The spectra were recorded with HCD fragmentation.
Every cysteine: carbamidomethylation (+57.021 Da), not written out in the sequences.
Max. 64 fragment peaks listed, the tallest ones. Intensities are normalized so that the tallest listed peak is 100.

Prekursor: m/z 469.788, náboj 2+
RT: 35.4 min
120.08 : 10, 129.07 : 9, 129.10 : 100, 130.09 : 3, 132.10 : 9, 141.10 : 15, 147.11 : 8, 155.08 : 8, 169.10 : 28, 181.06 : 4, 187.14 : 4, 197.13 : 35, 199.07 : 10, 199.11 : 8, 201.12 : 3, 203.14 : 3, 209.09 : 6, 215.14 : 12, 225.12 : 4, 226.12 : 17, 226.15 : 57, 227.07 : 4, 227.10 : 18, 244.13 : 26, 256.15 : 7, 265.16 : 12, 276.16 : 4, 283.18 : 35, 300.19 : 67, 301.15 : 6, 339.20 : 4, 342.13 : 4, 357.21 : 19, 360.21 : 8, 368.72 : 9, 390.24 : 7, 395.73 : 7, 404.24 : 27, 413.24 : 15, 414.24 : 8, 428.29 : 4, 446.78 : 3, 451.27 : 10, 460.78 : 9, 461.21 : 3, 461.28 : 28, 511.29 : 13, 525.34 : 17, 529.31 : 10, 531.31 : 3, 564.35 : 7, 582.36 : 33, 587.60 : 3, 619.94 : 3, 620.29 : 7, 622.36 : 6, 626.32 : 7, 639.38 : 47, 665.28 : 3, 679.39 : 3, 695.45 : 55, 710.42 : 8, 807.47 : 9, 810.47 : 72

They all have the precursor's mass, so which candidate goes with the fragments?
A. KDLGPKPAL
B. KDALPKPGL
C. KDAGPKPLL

Best fit: A
Totals of matched b and y ions: 16 for A, 6 for B and 6 for C.

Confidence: 0.99
What each peak is: 132.10: y1 | 141.10: int. PA-CO | 155.08: int. GP | 169.10: int. PA | 199.11: b4-NH3^2 | 203.14: y2 | 226.12: b2-H2O | 226.15: int. PK | 227.10: b2-NH3 | 244.13: b2 | 283.18: int. GPK | 300.19: y3 | 339.20: b3-H2O | 357.21: b3 | 360.21: b7-NH3^2 | 368.72: b7^2 | 395.73: b8-NH3^2 | 404.24: b8^2 | 414.24: b4 | 428.29: y4 | 460.78: parent-H2O^2 | 461.28: parent-NH3^2 | 511.29: b5 | 525.34: y5 | 582.36: y6 | 622.36: b6-NH3 | 639.38: b6 | 695.45: y7 | 807.47: b8 | 810.47: y8